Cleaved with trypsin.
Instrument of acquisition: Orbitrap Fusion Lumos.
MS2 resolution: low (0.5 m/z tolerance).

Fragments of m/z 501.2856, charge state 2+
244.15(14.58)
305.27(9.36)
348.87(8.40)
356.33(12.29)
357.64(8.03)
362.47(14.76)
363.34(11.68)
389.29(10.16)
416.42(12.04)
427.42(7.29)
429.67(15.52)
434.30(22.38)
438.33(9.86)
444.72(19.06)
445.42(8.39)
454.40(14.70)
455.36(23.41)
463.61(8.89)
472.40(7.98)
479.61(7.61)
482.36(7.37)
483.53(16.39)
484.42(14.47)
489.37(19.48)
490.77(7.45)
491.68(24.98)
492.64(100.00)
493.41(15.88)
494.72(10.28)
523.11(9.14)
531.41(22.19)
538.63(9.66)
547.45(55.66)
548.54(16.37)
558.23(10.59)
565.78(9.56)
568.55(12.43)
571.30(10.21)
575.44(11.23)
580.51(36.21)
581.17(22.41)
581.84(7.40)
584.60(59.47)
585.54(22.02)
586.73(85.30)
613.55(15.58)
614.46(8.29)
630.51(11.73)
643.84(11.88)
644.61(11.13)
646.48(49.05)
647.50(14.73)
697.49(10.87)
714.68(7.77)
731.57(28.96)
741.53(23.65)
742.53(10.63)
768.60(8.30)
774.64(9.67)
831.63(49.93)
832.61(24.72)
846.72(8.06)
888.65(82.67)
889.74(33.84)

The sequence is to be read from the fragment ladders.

The precursor is at m/z 501.2856, its charge is 2+, and its neutral mass is 1000.557 Da.

y ions in order from the C-terminus, measured from water plus a proton (19.018):
y ion 305.27: +286.25 = an unresolved gap
y ion 434.30: +129.03 = E
y ion 547.45: +113.15 = L/I
y ion 646.48: +99.03 = V
y ion 774.64: +128.16 = K/Q
y ion 831.63: +56.99 = G
y ion 888.65: +57.02 = G
Final y -> MH+: 112.91 = L/I

b-ion ladder, read starting at the N-terminus, from a single proton (1.007):
b ion 356.33: +355.32 = an unresolved gap
b ion 455.36: +99.03 = V
b ion 568.55: +113.19 = L/I
b ion 697.49: +128.94 = E
b ion 768.60: +71.11 = A
(MH+ - H2O) less the final b ion: 214.95 = a gap (could be K/Q + S, or N + T, in either order)

The steps fix LGG(K/Q)VLEA[gap 214.95], where a mass stands for residues that they leave open. I and L are not distinguished.

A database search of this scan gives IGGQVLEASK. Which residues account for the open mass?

- SK: calculated 215.127, observed 214.95
Its calculated mass is 1000.555 Da, and the precursor gives 1000.557.

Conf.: 99%
Matched peaks: 305.27 y3 | 356.33 b4 | 416.42 y8^2 or y4-H2O | 427.42 a5 | 434.30 y4 | 438.33 b5-NH3 | 455.36 b5 | 492.64 precursor-H2O^2 | 547.45 y5 | 548.54 y5 13C | 568.55 b6 | 646.48 y6 | 647.50 y6 13C | 697.49 b7 | 768.60 b8 | 774.64 y7 | 831.63 y8 | 832.61 y8 13C | 888.65 y9 | 889.74 y9 13C